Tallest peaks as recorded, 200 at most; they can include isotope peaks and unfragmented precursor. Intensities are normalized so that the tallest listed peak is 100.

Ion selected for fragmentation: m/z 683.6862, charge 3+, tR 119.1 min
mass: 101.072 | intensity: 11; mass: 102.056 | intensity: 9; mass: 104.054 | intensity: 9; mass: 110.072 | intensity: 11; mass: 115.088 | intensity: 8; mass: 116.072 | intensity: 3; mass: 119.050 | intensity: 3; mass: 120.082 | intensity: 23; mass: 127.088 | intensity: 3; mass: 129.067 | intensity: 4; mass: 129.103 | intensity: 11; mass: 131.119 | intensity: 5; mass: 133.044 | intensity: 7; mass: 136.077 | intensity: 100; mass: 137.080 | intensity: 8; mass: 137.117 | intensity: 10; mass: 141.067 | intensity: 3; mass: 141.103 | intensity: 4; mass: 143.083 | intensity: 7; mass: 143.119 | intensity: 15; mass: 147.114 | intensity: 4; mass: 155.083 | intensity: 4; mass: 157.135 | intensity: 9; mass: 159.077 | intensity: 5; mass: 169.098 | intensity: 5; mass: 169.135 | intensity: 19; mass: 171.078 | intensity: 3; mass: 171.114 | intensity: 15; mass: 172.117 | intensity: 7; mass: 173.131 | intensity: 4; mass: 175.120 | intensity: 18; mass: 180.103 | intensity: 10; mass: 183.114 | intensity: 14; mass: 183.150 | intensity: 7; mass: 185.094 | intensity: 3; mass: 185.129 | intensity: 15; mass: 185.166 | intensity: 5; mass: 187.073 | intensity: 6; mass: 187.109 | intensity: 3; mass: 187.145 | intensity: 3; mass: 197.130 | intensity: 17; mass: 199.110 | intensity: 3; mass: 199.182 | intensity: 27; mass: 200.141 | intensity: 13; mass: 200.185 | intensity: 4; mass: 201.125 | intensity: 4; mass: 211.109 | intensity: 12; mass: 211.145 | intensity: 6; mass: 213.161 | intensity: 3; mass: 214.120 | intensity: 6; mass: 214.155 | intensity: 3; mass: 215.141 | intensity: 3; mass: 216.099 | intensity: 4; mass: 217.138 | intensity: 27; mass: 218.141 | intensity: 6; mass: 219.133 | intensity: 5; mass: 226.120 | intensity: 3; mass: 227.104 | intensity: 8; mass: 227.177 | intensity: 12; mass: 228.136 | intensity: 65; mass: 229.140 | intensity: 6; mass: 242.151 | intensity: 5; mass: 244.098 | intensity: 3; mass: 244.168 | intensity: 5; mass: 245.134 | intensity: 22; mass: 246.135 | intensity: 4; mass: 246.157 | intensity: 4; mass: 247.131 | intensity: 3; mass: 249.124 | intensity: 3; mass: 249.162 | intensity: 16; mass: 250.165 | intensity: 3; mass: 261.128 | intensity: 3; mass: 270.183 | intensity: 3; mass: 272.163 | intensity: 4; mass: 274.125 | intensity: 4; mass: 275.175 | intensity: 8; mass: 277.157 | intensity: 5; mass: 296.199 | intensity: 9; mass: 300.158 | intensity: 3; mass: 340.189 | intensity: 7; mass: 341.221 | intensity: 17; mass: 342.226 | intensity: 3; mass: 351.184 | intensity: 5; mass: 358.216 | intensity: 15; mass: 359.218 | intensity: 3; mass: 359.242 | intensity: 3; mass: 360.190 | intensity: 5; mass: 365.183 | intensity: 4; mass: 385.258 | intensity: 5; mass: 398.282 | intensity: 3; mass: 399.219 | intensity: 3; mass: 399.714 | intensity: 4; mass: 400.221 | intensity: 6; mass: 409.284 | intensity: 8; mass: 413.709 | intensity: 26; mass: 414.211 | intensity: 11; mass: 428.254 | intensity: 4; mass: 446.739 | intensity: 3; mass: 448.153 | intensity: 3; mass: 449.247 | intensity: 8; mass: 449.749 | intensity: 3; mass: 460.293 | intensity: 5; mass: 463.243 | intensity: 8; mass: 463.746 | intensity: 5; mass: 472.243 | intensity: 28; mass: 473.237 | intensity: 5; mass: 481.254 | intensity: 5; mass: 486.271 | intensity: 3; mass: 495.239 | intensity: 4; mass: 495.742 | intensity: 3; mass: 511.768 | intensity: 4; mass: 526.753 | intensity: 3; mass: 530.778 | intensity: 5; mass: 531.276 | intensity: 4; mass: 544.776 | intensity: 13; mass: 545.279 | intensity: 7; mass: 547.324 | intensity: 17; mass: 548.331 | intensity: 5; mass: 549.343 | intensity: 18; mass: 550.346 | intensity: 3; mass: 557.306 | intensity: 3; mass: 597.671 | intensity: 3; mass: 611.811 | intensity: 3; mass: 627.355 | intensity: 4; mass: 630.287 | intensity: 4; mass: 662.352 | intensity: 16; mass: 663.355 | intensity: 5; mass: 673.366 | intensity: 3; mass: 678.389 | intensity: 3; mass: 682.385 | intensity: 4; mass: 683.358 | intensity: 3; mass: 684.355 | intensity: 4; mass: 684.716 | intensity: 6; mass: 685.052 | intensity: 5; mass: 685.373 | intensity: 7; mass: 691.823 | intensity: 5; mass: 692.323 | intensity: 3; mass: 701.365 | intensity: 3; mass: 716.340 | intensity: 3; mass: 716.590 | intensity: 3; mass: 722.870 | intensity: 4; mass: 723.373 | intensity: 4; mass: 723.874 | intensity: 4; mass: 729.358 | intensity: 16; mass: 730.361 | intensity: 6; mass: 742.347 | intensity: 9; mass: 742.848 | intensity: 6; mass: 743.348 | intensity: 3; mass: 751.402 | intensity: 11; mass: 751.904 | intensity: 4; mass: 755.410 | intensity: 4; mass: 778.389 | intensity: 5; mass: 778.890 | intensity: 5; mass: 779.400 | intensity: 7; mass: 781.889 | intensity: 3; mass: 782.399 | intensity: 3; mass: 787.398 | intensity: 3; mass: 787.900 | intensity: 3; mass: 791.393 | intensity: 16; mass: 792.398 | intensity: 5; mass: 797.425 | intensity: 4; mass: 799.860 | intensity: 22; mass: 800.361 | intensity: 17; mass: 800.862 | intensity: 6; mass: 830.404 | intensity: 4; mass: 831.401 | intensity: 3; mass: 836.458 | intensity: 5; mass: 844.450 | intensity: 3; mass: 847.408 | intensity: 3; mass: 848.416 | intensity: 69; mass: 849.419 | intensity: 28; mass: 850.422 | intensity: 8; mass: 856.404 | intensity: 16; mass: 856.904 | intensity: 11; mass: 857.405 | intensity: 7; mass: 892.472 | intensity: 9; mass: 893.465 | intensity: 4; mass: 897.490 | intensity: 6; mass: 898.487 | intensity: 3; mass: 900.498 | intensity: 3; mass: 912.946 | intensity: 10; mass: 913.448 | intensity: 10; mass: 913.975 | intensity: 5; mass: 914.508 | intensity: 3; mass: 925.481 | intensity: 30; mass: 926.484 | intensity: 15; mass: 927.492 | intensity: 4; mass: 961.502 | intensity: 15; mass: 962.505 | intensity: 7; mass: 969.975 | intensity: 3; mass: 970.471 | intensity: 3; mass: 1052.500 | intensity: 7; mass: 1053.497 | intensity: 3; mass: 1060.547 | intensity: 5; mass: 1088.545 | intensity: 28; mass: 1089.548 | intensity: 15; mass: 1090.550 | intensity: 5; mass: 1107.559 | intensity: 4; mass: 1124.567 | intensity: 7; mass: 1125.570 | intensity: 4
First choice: AGDTREVPVYIGEDSTIAR [almost certain]
Molecular formula: C87H141N25O32 | Mass error: +9.4 ppm | Share of listed intensity explained: 37% | Backbone bonds with an ion: 15 of 18 | Organism: Homo sapiens | Residues whose order the peaks leave open: A1-G2, T4-E6
Interpreted peaks:
  175.120 y1 +R
  246.157 y2 +A
  359.242 y3 +I
  460.293 y4 +T
  547.324 y5 +S
  662.352 y6 +D
  791.393 y7 +E
  848.416 y8 +G
  961.502 y9 +I
  481.254 y9²⁺
  1124.567 y10 +Y
  129.067 b2 +AG
  244.098 b3 +D
  630.287 b6 +TRE
  729.358 b7 +V
  365.183 b7²⁺
  413.709 b8²⁺ +P
  925.481 b9 +V
  463.243 b9²⁺
  1088.545 b10 +Y
  544.776 b10²⁺
  830.404 y8-H2O
  844.450 y15-NH3²⁺
  101.072 a2
  216.099 a3
  701.365 a7
  897.490 a9
  1060.547 a10
  296.199 int. VPV
  300.158 int. IGE
  486.271 int. TREV
  102.056 immonium E
  136.077 immonium Y
  137.080 immonium Y iso1
  414.211 b8²⁺ iso1
  463.746 b9²⁺ iso1
  545.279 b10²⁺ iso1
  548.331 y5 iso1
  663.355 y6 iso1
  730.361 b7 iso1
  792.398 y7 iso1
  831.401 y8-H2O iso1
  849.419 y8 iso1
  850.422 y8 iso2
  898.487 a9 iso1
  926.484 b9 iso1
  927.492 b9 iso2
  962.505 y9 iso1
  1089.548 b10 iso1
  1090.550 b10 iso2
  1125.570 y10 iso1

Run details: The sample material stems from Homo sapiens. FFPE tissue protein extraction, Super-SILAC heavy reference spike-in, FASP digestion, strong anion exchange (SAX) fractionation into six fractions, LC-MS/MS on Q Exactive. Recorded for this sample: material: prostate tissue (FFPE radical prostatectomy); extract: whole cell protein extract, SAX fractionated; method: Super-SILAC spike-in reference, Q Exactive. enzyme=trypsin. The data were collected using HCD fragmentation.